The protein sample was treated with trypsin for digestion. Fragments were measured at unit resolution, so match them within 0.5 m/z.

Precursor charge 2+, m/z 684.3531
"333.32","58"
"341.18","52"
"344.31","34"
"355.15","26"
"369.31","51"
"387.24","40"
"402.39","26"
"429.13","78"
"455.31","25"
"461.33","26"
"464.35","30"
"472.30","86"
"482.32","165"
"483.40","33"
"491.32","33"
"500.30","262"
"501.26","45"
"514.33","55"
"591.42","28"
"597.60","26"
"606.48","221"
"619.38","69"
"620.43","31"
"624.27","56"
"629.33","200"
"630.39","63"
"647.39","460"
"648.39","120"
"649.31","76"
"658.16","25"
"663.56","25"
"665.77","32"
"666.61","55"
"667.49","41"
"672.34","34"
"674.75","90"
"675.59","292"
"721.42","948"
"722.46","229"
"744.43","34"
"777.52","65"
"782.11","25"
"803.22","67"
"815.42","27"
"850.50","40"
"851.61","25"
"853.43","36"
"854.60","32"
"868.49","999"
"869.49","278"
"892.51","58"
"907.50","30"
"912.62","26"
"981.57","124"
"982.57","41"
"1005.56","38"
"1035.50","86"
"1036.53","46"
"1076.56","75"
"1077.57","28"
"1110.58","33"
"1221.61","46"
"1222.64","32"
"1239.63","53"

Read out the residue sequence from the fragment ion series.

Neutral mass 1366.692 Da (precursor m/z 684.3531, 2+).

With water plus a proton (19.018) as the starting point, the y ladder from the C-terminus reads:
y2 333.32: +314.30 = a gap (could be K/Q + W, in either order)
y3 461.33: +128.01 = K/Q
y4 624.27: +162.94 = Y
y5 721.42: +97.15 = P
y6 868.49: +147.07 = F
y7 981.57: +113.08 = L/I
y8 1110.58: +129.01 = E
The whole peptide (MH+) lies 257.12 above the last y ion, matching a gap (could be A + W, or E + K/Q, or R + T, in either order)

b-ion series, N-terminus onward, starting at 1.007 (a proton):
b(n) 387.24: +386.23 = a gap that this step does not resolve
b(n) 500.30: +113.06 = L/I
b(n) 647.39: +147.09 = F
b(n) 744.43: +97.04 = P
b(n) 907.50: +163.07 = Y
b(n) 1035.50: +128.00 = K/Q
b(n) 1221.61: +186.11 = W
Gap from the last b ion to MH+ - H2O: 128.08 = K/Q

Partial sequence: <257.12>ELFPY(K/Q)W(K/Q). I and L are not distinguished.

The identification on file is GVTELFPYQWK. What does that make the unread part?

Gap 257.12 -> GVT (257.138)
Whole peptide: calculated 1366.692 Da, measured 1366.692.

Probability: 0.99
Peaks accounted for:
y_2 333.32
b_4-H2O 369.31
b_4 387.24
y_3 461.33
a_5 472.30
b_5-H2O 482.32
b_5-H2O iso1 483.40
y_7 2+ 491.32
b_5 500.30
b_5 iso1 501.26
y_9 2+ 606.48
a_6 619.38
y_4 624.27
b_6-H2O 629.33
b_6-H2O iso1 630.39
b_6 647.39
b_6 iso1 648.39
p-H2O 2+ 675.59
y_5 721.42
y_5 iso1 722.46
b_7 744.43
y_6-H2O 850.50
y_6-H2O iso1 851.61
y_6 868.49
y_6 iso1 869.49
b_8 907.50
y_7 981.57
y_7 iso1 982.57
b_9 1035.50
b_9 iso1 1036.53
y_8 1110.58
b_10 1221.61
b_10 iso1 1222.64